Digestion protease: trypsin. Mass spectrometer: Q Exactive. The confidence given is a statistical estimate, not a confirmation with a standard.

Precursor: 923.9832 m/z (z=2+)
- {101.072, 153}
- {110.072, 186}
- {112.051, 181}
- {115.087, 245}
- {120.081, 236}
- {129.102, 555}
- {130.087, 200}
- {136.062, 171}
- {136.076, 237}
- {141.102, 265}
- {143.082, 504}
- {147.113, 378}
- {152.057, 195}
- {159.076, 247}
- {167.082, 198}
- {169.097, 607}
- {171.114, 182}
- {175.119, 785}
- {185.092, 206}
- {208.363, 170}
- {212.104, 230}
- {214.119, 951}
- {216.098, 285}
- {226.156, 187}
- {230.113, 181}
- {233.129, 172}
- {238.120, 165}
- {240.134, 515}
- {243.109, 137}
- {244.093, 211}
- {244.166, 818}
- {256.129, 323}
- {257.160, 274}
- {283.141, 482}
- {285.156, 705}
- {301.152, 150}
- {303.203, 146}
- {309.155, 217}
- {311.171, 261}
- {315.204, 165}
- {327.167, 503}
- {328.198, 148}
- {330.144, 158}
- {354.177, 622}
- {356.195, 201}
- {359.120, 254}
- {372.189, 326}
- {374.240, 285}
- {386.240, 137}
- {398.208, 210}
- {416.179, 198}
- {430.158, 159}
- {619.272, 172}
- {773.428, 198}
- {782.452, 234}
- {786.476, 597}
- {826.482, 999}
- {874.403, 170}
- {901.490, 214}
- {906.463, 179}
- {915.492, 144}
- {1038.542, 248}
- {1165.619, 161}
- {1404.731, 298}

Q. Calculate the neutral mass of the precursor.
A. Neutral mass: 1845.952 Da; formula: (m/z − 1.00728) × 2.

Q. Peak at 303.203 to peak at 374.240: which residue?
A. The gap comes to 71.037. The residue that fits is alanine (A), residue mass 71.037.

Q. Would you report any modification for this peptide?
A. No, nothing to report.

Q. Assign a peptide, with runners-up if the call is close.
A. {"AAAAASPAASYEPTTIAGVK": "99%"}

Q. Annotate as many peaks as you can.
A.
115.087	a_2
129.102	y_1-18
130.087	y_1-17
136.076	immonium Y
143.082	b_2
147.113	y_1
212.104	int. AAS-18
214.119	b_3
230.113	int. AAS
238.120	int. ASP-18
240.134	int. PAA
256.129	int. ASP
257.160	a_4
285.156	b_4
301.152	int. AAAS
303.203	y_3
327.167	int. AASP
328.198	a_5
356.195	b_5
374.240	y_4
619.272	int. PAASYE
786.476	y_8
1165.619	y_11
1404.731	y_14